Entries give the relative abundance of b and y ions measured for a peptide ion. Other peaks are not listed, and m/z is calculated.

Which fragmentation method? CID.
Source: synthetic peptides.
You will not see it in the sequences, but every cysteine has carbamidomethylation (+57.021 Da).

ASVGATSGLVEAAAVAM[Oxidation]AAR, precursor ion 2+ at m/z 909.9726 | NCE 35
315.166,1 = b4
317.193,6 = y3
386.203,2 = b5
464.229,24 = y4
487.251,2 = b6
535.266,69 = y5
538.282,5 = y11(2+)
574.283,3 = b7
623.335,2 = y13(2+)
631.305,2 = b8
634.334,48 = y6
705.371,71 = y7
717.375,2 = y15(2+)
744.389,13 = b9
776.408,60 = y8
781.404,8 = y17(2+)
830.938,8 = y18(2+)
843.457,20 = b10
847.445,57 = y9
874.454,3 = y19(2+)
972.500,16 = b11
976.488,100 = y10
1043.537,15 = b12
1075.556,73 = y11
1114.574,17 = b13
1185.611,20 = b14
1188.641,18 = y12
1245.662,40 = y13
1284.679,29 = b15
1332.694,27 = y14
1355.717,13 = b16
1433.742,18 = y15
1502.752,8 = b17
1504.779,2 = y16
1561.800,2 = y17
1573.789,6 = b18
1644.826,10 = b19

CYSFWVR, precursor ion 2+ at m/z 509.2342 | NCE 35
175.119,5 = y1
274.187,11 = y2
304.171,1 = y4(2+)
324.101,27 = b2
347.687,2 = y5(2+)
411.133,11 = b3
429.219,1 = y6(2+)
460.267,22 = y3
558.202,2 = b4
607.335,19 = y4
694.367,100 = y5
744.281,3 = b5
843.349,4 = b6
857.430,3 = y6

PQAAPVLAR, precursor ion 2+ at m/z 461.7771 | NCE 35
175.119,2 = y1
226.119,38 = b2
246.156,2 = y2
278.184,3 = y5(2+)
297.156,20 = b3
313.703,1 = y6(2+)
349.221,1 = y7(2+)
359.240,2 = y3
368.193,23 = b4
413.251,5 = y8(2+)
458.309,1 = y4
555.361,51 = y5
564.314,1 = b6
626.398,25 = y6
677.398,1 = b7
697.436,100 = y7
748.435,1 = b8
825.494,9 = y8

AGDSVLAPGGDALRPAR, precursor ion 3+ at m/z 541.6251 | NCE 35
172.108,1 = y3(2+)
175.119,1 = y1
244.093,4 = b3
246.156,1 = y2
250.159,1 = y4(2+)
306.701,1 = y5(2+)
331.125,4 = b4
342.219,10 = y6(2+)
343.209,4 = y3
399.733,1 = y7(2+)
428.243,2 = y8(2+)
430.193,30 = b5
456.754,5 = y9(2+)
499.310,2 = y4
505.281,100 = y10(2+)
543.277,1 = b6
612.394,1 = y5
614.314,19 = b7
640.833,1 = b14(2+)
646.875,11 = y13(2+)
683.431,2 = y6
689.360,1 = b15(2+)
690.391,8 = y14(2+)
711.367,1 = b8
724.878,1 = b16(2+)
747.905,4 = y15(2+)
768.389,1 = b9
776.416,1 = y16(2+)
798.458,1 = y7
825.410,1 = b10
855.480,1 = y8
912.501,1 = y9
940.437,1 = b11
1009.554,1 = y10
1011.474,1 = b12
1124.558,1 = b13
1379.775,1 = y14

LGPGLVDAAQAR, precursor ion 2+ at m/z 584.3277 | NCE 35
171.113,1 = b2
175.119,1 = y1
246.156,2 = y2
268.166,1 = b3
325.187,3 = b4
365.696,1 = y7(2+)
374.215,4 = y3
422.238,1 = y8(2+)
438.271,14 = b5
445.252,6 = y4
450.749,1 = y9(2+)
499.275,100 = y10(2+)
516.289,9 = y5
527.786,14 = y11(2+)
537.340,13 = b6
631.316,28 = y6
652.366,3 = b7
723.404,2 = b8
730.384,39 = y7
794.441,2 = b9
843.468,5 = y8
900.490,3 = y9
922.499,1 = b10
993.536,1 = b11
997.543,1 = y10
1054.564,1 = y11

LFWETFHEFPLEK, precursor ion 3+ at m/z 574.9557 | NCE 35
243.650,1 = y4(2+)
261.160,1 = b2
276.155,1 = y2
389.239,1 = y3
450.235,2 = y7(2+)
481.232,1 = b7(2+)
576.282,1 = b4
633.361,3 = y5
638.814,1 = y10(2+)
667.814,1 = b10(2+)
677.329,1 = b5
731.854,100 = y11(2+)
762.403,4 = y6
788.877,1 = b12(2+)
805.388,41 = y12(2+)
824.398,1 = b6
899.462,3 = y7
961.457,1 = b7
1046.531,1 = y8
1090.499,1 = b8
1147.578,2 = y9
1237.568,1 = b9
1276.621,1 = y10
1334.620,1 = b10

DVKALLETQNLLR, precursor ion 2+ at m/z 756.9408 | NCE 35
215.103,1 = b2
288.203,6 = y2
343.198,5 = b3
385.226,1 = b7(2+)
401.287,4 = y3
414.235,23 = b4
437.243,1 = y7(2+)
515.330,18 = y4
527.319,30 = b5
550.327,1 = y9(2+)
613.343,3 = b11(2+)
640.403,31 = b6
643.389,24 = y5
649.893,81 = y11(2+)
669.885,1 = b12(2+)
699.427,100 = y12(2+)
744.436,51 = y6
769.445,10 = b7
870.493,6 = b8
873.479,86 = y7
986.563,91 = y8
998.552,7 = b9
1099.647,64 = y9
1112.595,3 = b10
1170.684,61 = y10
1225.679,7 = b11
1298.779,2 = y11
1338.763,9 = b12

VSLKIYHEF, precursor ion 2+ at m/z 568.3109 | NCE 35
166.086,13 = y1
187.108,1 = b2
271.189,1 = b5(2+)
295.129,6 = y2
298.129,1 = y4(2+)
300.192,2 = b3
352.721,3 = b6(2+)
418.719,2 = y6(2+)
421.250,13 = b7(2+)
428.287,9 = b4
432.188,2 = y3
475.261,6 = y7(2+)
485.771,100 = b8(2+)
541.371,9 = b5
595.251,1 = y4
704.434,1 = b6
708.335,1 = y5
836.430,2 = y6
841.493,9 = b7
949.514,2 = y7
970.536,19 = b8

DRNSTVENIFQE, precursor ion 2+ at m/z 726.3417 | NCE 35
272.135,1 = b2
276.119,26 = y2
337.167,1 = b6(2+)
386.178,2 = b3
423.187,34 = y3
458.710,2 = b8(2+)
473.210,3 = b4
515.252,8 = b9(2+)
536.271,6 = y4
574.258,10 = b5
588.786,13 = b10(2+)
650.314,15 = y5
652.815,76 = b11(2+)
668.828,10 = y11(2+)
673.326,33 = b6
779.357,18 = y6
802.369,25 = b7
878.425,6 = y7
916.412,13 = b8
979.473,2 = y8
1029.496,100 = b9
1066.505,1 = y9
1176.564,47 = b10
1180.548,2 = y10
1304.623,2 = b11

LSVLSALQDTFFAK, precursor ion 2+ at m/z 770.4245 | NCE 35
218.150,1 = y2
300.192,10 = b3
365.218,18 = y3
413.276,10 = b4
485.256,1 = y8(2+)
500.308,7 = b5
512.287,24 = y4
520.774,1 = y9(2+)
564.290,2 = y10(2+)
571.345,21 = b6
613.334,17 = y5
620.832,13 = y11(2+)
670.366,18 = y12(2+)
684.429,26 = b7
728.361,45 = y6
812.488,16 = b8
856.420,65 = y7
927.515,11 = b9
969.504,69 = y8
1028.562,16 = b10
1040.541,50 = y9
1127.573,100 = y10
1175.631,10 = b11
1240.657,23 = y11
1322.699,13 = b12
1339.726,2 = y12
1393.736,10 = b13
1426.758,1 = y13

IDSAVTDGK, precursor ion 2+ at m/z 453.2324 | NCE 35
147.113,1 = y1
204.134,7 = y2
229.118,41 = b2
260.142,1 = y5(2+)
295.661,1 = y6(2+)
316.150,5 = b3
319.161,4 = y3
339.177,2 = y7(2+)
387.187,5 = b4
396.690,1 = y8(2+)
420.209,27 = y4
486.256,7 = b5
519.277,41 = y5
587.304,2 = b6
590.314,12 = y6
677.346,100 = y7
702.330,5 = b7
759.352,1 = b8
792.373,19 = y8

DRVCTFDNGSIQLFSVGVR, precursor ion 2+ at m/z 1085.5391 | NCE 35
331.209,1 = y3
371.204,1 = b3
430.277,2 = y4
517.309,8 = y5
531.234,1 = b4
533.225,12 = b9(2+)
553.322,1 = y10(2+)
576.741,2 = b10(2+)
632.282,2 = b5
633.283,7 = b11(2+)
664.378,3 = y6
696.367,3 = y13(2+)
697.312,3 = b12(2+)
753.854,6 = b13(2+)
769.902,4 = y14(2+)
777.462,6 = y7
779.350,16 = b6
820.426,1 = y15(2+)
870.904,3 = b15(2+)
894.377,87 = b7
900.441,4 = y16(2+)
905.520,10 = y8
920.438,4 = b16(2+)
949.975,6 = y17(2+)
998.483,6 = b18(2+)
1008.420,8 = b8
1018.604,9 = y9
1028.026,98 = y18(2+)
1105.636,12 = y10
1152.474,1 = b10
1162.658,21 = y11
1265.558,6 = b11
1276.701,100 = y12
1391.728,9 = y13
1393.616,3 = b12
1639.844,2 = y15
1653.769,3 = b14
1799.875,2 = y16
1839.869,1 = b16
1896.891,1 = b17
1898.943,4 = y17
1995.959,6 = b18

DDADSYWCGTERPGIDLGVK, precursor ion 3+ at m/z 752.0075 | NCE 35
231.061,4 = b2
246.181,1 = y2
266.160,1 = y5(2+)
302.098,5 = b3
303.203,1 = y3
351.213,1 = y7(2+)
416.287,4 = y4
417.125,9 = b4
477.790,6 = y9(2+)
504.157,9 = b5
531.314,1 = y5
542.311,6 = y10(2+)
592.835,7 = y11(2+)
621.346,27 = y12(2+)
667.221,13 = b6
701.361,45 = y13(2+)
701.419,45 = y7
728.775,14 = b12(2+)
777.302,1 = b13(2+)
794.401,100 = y14(2+)
798.472,14 = y8
805.812,1 = b14(2+)
853.300,8 = b7
862.354,1 = b15(2+)
875.933,48 = y15(2+)
919.449,69 = y16(2+)
919.868,69 = b16(2+)
954.573,1 = y9
976.410,1 = b17(2+)
1013.331,15 = b8
1054.455,1 = b19(2+)
1070.352,2 = b9
1171.400,1 = b10
1241.685,1 = y12
1300.442,1 = b11
1456.543,1 = b12

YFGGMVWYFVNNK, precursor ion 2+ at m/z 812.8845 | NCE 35
261.156,2 = y2
311.139,7 = b2
368.160,2 = b3
375.199,18 = y3
392.703,1 = y6(2+)
425.182,2 = b4
474.267,12 = y4
535.277,1 = y8(2+)
556.222,14 = b5
600.797,1 = y9(2+)
621.336,32 = y5
629.308,1 = y10(2+)
655.291,36 = b6
657.819,2 = y11(2+)
731.353,7 = y12(2+)
784.399,50 = y6
841.370,22 = b7
970.478,100 = y7
1004.433,20 = b8
1069.547,48 = y8
1151.502,11 = b9
1200.587,8 = y9
1250.570,23 = b10
1257.609,8 = y10
1314.630,45 = y11
1364.613,4 = b11
1461.698,1 = y12
1478.656,2 = b12